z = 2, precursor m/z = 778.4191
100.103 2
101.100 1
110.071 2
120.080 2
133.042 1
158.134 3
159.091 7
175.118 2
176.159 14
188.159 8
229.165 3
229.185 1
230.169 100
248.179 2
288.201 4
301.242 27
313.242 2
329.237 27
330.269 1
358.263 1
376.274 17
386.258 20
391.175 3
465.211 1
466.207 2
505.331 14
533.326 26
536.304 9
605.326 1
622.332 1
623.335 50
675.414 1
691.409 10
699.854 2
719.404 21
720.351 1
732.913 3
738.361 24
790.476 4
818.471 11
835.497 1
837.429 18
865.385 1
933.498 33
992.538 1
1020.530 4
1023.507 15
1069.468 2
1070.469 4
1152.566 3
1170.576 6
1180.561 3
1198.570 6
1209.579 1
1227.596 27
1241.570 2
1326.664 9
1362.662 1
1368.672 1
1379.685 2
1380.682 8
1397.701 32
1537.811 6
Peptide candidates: {"(tmt)-VGFWVDSC(cam)K(tmt)": 0.99}
Mods: a TMT 6/10/11-plex tag on the N-terminus, carbamidomethylation on C8 and a TMT 6/10/11-plex tag on K9
Chemical formula: C66[13C]8H112N14[15N]2O18S
Theoretical neutral mass: 1554.8270 Da
Precursor error: -2.2 ppm
Share of listed intensity explained: 79%
Cleavages seen: 8 of 8
Source protein: CTHRC1 C-terminal domain-containing protein (NEMVEDRAFT_v1g197953, A7RJB4)
Protein positions: 177-185
Taxon: Nematostella vectensis
Measured neutral mass: 1554.824 Da
Marked peaks: 376.27 -> y1 | 536.30 -> y2 | 623.34 -> y3 | 738.36 -> y4 | 837.43 -> y5 | 1023.51 -> y6 | 1170.58 -> y7 | 1227.60 -> y8 | 329.24 -> b1 | 386.26 -> b2 | 533.33 -> b3 | 719.40 -> b4 | 818.47 -> b5 | 933.50 -> b6 | 1020.53 -> b7 | 1180.56 -> b8 | 605.33 -> y3-H2O | 720.35 -> y4-H2O | 1152.57 -> y7-H2O | 1209.58 -> y8-H2O | 301.24 -> a1 | 358.26 -> a2 | 505.33 -> a3 | 691.41 -> a4 | 790.48 -> a5 | 992.54 -> a7 | 391.18 -> int. GFW | 120.08 -> imm. F | 133.04 -> imm. C(cam) | 159.09 -> imm. W | 230.17 -> whole tag

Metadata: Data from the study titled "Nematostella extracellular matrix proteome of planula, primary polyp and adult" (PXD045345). The analysed material came from Nematostella vectensis. Conditions of this sample: material: decellularized mesoglea (extracellular matrix). enzyme=trypsin. The instrument was Q Exactive.